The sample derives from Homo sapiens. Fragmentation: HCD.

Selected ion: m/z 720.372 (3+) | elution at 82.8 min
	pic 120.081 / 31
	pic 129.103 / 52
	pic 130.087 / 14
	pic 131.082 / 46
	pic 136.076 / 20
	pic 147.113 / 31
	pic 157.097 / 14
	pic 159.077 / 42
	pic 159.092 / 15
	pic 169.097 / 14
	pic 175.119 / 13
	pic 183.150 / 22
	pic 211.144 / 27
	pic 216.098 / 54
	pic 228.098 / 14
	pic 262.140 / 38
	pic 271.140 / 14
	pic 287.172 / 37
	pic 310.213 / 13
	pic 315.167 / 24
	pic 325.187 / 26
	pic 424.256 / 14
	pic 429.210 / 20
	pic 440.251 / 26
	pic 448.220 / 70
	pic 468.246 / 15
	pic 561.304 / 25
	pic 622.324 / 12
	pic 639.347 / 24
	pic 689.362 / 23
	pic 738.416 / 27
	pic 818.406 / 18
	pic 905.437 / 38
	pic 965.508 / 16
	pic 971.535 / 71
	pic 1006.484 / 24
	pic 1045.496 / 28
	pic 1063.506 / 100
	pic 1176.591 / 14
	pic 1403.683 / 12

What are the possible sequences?
SAGVNPLVGSTLGTSEQIWDK [almost certain, 99%]

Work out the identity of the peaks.
m/z 1063.506: y9
m/z 448.220: y3
m/z 216.098: b3
m/z 129.103: y1-H2O
m/z 131.082: a2
m/z 159.077: b2
m/z 262.140: y2
m/z 905.437: y7
m/z 287.172: a4
m/z 147.113: y1
m/z 1045.496: y9-H2O
m/z 738.416: b8
m/z 211.144: PL internal
m/z 325.187: NPL internal
m/z 561.304: y4
m/z 639.347: b7
m/z 1006.484: y8
m/z 315.167: b4
m/z 689.362: y5
m/z 183.150: PL-CO internal
m/z 429.210: b5
m/z 818.406: y6
m/z 965.508: b11-H2O
m/z 159.092: imm W
m/z 1176.591: y10
m/z 157.097: GV internal
m/z 424.256: VNPL internal
m/z 130.087: y1-NH3
m/z 271.140: GVN internal
m/z 310.213: PLV internal
m/z 622.324: b7-NH3
m/z 1403.683: y13-H2O

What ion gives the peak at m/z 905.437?
m/z 905.437 represents y7, namely the last 7 residues (SEQIWDK), charge 1+.

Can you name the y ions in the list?
y1, y2, y3, y4, y5, y6, y7, y8, y9 and y10.

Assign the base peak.
m/z 1063.506 is y9: the last 9 residues (GTSEQIWDK), charge 1+.

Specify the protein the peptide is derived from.
Dehydrogenase/reductase SDR family member 2, mitochondrial (DHRS2, Q13268), residues 120 to 140.